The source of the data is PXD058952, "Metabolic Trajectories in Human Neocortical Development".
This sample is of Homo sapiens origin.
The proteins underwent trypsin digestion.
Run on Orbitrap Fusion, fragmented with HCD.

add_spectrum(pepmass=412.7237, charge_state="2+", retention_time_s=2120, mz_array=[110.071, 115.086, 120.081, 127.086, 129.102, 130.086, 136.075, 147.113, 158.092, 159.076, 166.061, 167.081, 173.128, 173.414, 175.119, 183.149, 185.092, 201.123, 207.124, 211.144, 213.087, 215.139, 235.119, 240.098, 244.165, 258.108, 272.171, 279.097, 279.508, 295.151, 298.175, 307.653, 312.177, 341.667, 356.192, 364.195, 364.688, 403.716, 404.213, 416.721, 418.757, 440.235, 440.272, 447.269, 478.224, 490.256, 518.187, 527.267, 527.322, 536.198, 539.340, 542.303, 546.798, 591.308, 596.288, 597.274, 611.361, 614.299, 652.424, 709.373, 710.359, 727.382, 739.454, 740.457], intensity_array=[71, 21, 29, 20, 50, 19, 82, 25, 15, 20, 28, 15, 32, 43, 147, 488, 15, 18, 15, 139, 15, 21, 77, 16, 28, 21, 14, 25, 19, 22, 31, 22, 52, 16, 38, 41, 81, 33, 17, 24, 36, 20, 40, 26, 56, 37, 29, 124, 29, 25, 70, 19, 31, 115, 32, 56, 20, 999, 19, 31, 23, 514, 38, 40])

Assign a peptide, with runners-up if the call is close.
PLSSQHR 99%

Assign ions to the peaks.
175.119 = y1; 312.177 = y2; 440.235 = y3; 527.267 = y4; 614.299 = y5; 307.653 = y5²⁺; 727.382 = y6; 364.195 = y6²⁺; 211.144 = b2; 298.175 = b3; 158.092 = y1-NH3; 295.151 = y2-NH3; 596.288 = y5-H2O; 597.274 = y5-NH3; 709.373 = y6-H2O; 710.359 = y6-NH3; 183.149 = a2; 403.716 = prec-H2O²⁺; 173.128 = int LS-CO; 201.123 = int LS; 110.071 = immonium H

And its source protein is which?
Matrin-3 (MATR3, P43243), residues 96 to 102.

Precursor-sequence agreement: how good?
theoretical_mz=412.7223; error=+3.4 ppm.